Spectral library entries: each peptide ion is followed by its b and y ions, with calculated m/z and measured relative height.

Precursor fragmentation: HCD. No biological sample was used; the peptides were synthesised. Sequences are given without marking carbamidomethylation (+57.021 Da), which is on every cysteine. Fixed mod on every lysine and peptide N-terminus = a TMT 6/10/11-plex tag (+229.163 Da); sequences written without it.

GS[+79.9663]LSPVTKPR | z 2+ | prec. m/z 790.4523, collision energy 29
1126.71,520 (y8+);
1013.63,380 (y7+);
926.60,1000 (y6+);
850.43,100 (b6+);
730.48,150 (y4+);
703.40,90 (b9++);
654.87,80 (b8++);
654.31,150 (b4+);
629.43,160 (y3+);
567.27,50 (b3+);
563.86,120 (y8++);
507.32,50 (y7++);
454.19,370 (b2+);
287.19,300 (b1+);
272.17,530 (y2+);
175.12,110 (y1+)

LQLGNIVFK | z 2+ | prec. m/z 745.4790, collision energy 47
1147.70,20 (y8+);
1019.65,30 (y7+);
967.61,50 (b7+);
906.56,60 (y6+);
868.55,140 (b6+);
849.54,20 (y5+);
755.46,630 (b5+);
735.50,60 (y4+);
641.42,250 (b4+);
622.41,230 (y3+);
584.40,200 (b3+);
523.34,470 (y2+);
471.31,980 (b2+);
376.28,450 (y1+);
343.25,1000 (b1+)

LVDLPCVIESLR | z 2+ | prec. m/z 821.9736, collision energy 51
1086.60,40 (y9+);
973.51,30 (y8+);
927.52,40 (b6+);
876.46,10 (y7+);
767.49,10 (b5+);
716.43,20 (y6+);
670.43,320 (b4+);
617.36,30 (y5+);
557.35,1000 (b3+);
504.28,30 (y4+);
487.26,10 (y8++);
442.32,150 (b2+);
375.24,140 (y3+);
343.25,430 (b1+);
288.20,60 (y2+);
175.12,410 (y1+)

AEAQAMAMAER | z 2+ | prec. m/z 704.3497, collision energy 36
1233.58,120 (b10+);
1107.49,280 (y10+);
1104.54,120 (b9+);
1033.50,120 (b8+);
978.45,380 (y9+);
907.41,110 (y8+);
902.46,470 (b7+);
831.42,430 (b6+);
779.35,190 (y7+);
708.32,140 (y6+);
700.38,890 (b5+);
629.35,430 (b4+);
577.28,110 (y5+);
506.24,80 (y4+);
501.29,230 (b3+);
430.25,510 (b2+);
375.20,60 (y3+);
304.16,80 (y2+);
301.21,390 (b1+);
175.12,1000 (y1+)

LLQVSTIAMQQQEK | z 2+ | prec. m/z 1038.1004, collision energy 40
1392.74,160 (y10+);
1204.66,140 (y8+);
1091.57,280 (y7+);
1055.67,190 (b8+);
1020.53,190 (y6+);
984.63,180 (b7+);
889.49,210 (y5+);
871.55,290 (b6+);
770.50,250 (b5+);
761.44,230 (y4+);
683.47,400 (b4+);
633.38,200 (y3+);
584.40,1000 (b3+);
505.32,310 (y2+);
456.34,760 (b2+);
376.28,550 (y1+);
343.25,940 (b1+)

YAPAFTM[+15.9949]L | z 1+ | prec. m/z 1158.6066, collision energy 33
1027.51,20 (b7+);
880.48,200 (b6+);
779.43,280 (b5+);
766.38,40 (y7+);
695.34,130 (y6+);
632.36,340 (b4+);
561.32,80 (b3+);
527.25,20 (y4+);
464.27,1000 (b2+);
393.23,590 (b1+);
380.18,60 (y3+);
279.14,50 (y2+)

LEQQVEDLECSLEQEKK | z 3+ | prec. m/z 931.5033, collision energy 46
1313.68,30 (b9+);
1184.64,60 (b8+);
1119.68,50 (y5+);
1071.55,400 (b7+);
990.63,60 (y4+);
956.53,110 (b6+);
862.58,80 (y3+);
827.48,210 (b5+);
733.53,130 (y2+);
728.41,850 (b4+);
600.36,800 (b3+);
495.82,50 (y4++);
472.30,1000 (b2+);
376.28,460 (y1+);
367.27,50 (y2++);
343.25,740 (b1+)

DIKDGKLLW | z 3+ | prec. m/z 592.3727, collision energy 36
960.57,130 (y6+);
930.57,120 (b4+);
845.54,680 (y5+);
786.01,40 (b8++);
729.47,100 (b7++);
715.96,560 (y8++);
672.93,70 (b6++);
659.42,180 (y7++);
465.79,1000 (b4++);
458.28,120 (b2+);
408.27,70 (b3++);
345.20,400 (b1+);
318.18,60 (y2+);
205.10,120 (y1+)

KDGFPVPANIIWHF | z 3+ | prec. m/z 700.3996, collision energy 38
1384.80,30 (b9+);
1193.65,10 (y10+);
1102.67,210 (b6+);
1003.60,30 (b5+);
997.53,30 (y8+);
906.54,110 (b4+);
805.99,50 (b11++);
759.48,30 (b3+);
749.45,360 (b10++);
702.46,70 (b2+);
692.90,1000 (b9++);
635.88,260 (b8++);
602.31,20 (y4+);
600.36,50 (b7++);
587.43,50 (b1+);
551.84,710 (b6++);
502.30,200 (b5++);
489.22,100 (y3+);
453.78,300 (b4++);
380.24,80 (b3++);
351.73,170 (b2++);
303.15,480 (y2+);
294.22,10 (b1++);
166.09,30 (y1+)

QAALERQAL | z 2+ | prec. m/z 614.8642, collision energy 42
898.53,30 (b6+);
871.50,180 (y8+);
800.46,80 (y7+);
742.43,310 (b5+);
729.43,50 (y6+);
616.34,70 (y5+);
613.39,580 (b4+);
549.32,30 (b8++);
513.80,80 (b7++);
500.30,1000 (b3+);
487.30,280 (y4+);
449.77,380 (b6++);
429.27,530 (b2+);
358.23,660 (b1+);
331.20,30 (y3+);
203.14,110 (y2+);
132.10,220 (y1+)